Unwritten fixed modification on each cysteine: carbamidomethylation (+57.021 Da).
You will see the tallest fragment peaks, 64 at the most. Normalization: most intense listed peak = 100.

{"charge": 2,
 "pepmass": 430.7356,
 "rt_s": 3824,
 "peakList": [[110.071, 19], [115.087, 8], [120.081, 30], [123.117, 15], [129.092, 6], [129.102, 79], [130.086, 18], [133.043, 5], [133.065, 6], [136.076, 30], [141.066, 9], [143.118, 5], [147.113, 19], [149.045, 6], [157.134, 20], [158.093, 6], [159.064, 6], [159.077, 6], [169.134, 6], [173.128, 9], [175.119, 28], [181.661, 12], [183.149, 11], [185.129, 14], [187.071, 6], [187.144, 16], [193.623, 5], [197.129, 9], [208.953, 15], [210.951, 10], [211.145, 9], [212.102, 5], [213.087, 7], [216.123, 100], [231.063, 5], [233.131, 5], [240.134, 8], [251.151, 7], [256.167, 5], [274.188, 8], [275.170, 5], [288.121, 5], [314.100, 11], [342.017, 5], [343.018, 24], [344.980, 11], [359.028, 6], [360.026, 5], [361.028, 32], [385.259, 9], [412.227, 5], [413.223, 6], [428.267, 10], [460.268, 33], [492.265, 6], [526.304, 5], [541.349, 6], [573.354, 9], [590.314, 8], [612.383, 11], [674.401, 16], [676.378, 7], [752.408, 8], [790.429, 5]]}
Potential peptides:
1. ADTLWVR - probable, 90%
Mods: none
Calculated monoisotopic mass: 859.4552 Da
Precursor error: +1.7 ppm
Share of listed intensity explained: 14%
Cleavages seen: 5 of 6
Precursor neutral mass: 859.457 Da
Stretches of unproven order: A1-D2
Peak assignments: 158.093 (y1-NH3); 159.077 (a2); 175.119 (y1); 187.071 (b2); 274.188 (y2); 288.121 (b3); 460.268 (y3); 573.354 (y4); 674.401 (y5)

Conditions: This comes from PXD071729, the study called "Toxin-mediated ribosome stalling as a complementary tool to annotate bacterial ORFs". Sample species: Mycobacterium tuberculosis H37Rv. Digestion was done with trypsin. Spectra were acquired on Orbitrap Eclipse.